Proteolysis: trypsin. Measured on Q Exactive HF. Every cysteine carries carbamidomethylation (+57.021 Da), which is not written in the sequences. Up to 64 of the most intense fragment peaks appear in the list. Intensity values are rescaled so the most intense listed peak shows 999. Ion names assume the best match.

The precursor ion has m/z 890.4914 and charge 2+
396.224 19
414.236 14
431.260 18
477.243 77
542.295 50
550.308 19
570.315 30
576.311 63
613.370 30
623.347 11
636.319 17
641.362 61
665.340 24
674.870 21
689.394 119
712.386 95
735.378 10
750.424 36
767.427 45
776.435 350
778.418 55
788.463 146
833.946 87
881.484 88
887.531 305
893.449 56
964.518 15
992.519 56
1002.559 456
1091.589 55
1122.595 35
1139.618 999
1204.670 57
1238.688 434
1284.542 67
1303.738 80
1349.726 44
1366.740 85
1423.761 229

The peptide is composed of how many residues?
The peptide has 17 residues.

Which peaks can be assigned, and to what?
| m/z | ion |
|---|---|
| 477.243 | y5 |
| 576.311 | y6 |
| 689.394 | y7 |
| 788.463 | y8 |
| 887.531 | y9 |
| 1002.559 | y10 |
| 1139.618 | y11 |
| 570.315 | y11²⁺ |
| 1238.688 | y12 |
| 1366.740 | y13 |
| 1423.761 | y14 |
| 712.386 | y14²⁺ |
| 776.435 | y15²⁺ |
| 833.946 | y16²⁺ |
| 414.236 | b4 |
| 542.295 | b5 |
| 641.362 | b6 |
| 778.418 | b7 |
| 893.449 | b8 |
| 992.519 | b9 |
| 1091.589 | b10 |
| 1204.670 | b11 |
| 1303.738 | b12 |
| 1122.595 | y11-NH3 |
| 1349.726 | y13-NH3 |
| 674.870 | y13-H2O²⁺ |
| 767.427 | y15-H2O²⁺ |
| 396.224 | b4-H2O |
| 623.347 | b6-H2O |
| 613.370 | a6 |
| 750.424 | a7 |
| 964.518 | a9 |
| 881.484 | p-H2O²⁺ |

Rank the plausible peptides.
1. LDKGQVHDVVLVGGSTR (near certain)

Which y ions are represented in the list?
y5, y6, y7, y8, y9, y10, y11, y12, y13, y14, y15 and y16.